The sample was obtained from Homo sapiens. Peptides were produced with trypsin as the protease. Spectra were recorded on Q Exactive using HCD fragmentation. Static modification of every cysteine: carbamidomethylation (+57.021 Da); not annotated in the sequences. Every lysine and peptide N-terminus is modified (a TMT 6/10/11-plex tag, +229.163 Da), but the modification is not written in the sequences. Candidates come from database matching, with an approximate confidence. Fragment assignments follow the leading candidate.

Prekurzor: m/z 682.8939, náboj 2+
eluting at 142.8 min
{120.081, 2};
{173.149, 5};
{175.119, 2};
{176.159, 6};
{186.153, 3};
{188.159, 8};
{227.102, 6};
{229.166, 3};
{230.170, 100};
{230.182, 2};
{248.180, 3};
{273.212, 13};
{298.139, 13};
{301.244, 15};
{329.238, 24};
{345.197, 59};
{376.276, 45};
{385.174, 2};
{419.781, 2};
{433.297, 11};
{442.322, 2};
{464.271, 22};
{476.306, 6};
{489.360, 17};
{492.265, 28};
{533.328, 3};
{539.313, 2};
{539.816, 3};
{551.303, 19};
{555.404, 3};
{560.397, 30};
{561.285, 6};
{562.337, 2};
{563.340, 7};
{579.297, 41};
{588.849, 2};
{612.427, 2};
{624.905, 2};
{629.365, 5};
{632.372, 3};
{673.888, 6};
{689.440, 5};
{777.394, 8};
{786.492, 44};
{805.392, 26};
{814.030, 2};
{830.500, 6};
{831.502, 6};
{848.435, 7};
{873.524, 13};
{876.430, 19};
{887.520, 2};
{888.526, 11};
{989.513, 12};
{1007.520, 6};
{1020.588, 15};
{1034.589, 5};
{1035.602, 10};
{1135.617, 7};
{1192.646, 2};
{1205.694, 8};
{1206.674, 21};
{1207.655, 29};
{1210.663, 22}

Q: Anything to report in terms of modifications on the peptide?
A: No reportable modification.

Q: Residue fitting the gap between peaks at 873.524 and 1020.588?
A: The gap amounts to 147.064; the matching residue is phenylalanine (F) at residue mass 147.068.

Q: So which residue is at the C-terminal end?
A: Lysine (K).

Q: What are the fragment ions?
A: 376.276 (y1); 489.360 (y2); 560.397 (y3); 689.440 (y4); 786.492 (y5); 873.524 (y6); 1020.588 (y7); 345.197 (b1); 492.265 (b2); 579.297 (b3); 805.392 (b5); 876.430 (b6); 989.513 (b7); 561.285 (b3-H2O); 464.271 (a2); 551.303 (a3); 777.394 (a5); 848.435 (a6); 673.888 (precursor-H2O²⁺); 227.102 (internal PE); 298.139 (internal PEA); 385.174 (internal SPEA); 120.081 (F immonium); 230.170 (cleaved tag)

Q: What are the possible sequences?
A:
1. DFSPEALK | 0.99

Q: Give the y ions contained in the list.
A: y1, y2, y3, y4, y5, y6 and y7.

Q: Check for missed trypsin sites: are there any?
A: None were missed.

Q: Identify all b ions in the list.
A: b1, b2, b3, b5, b6 and b7.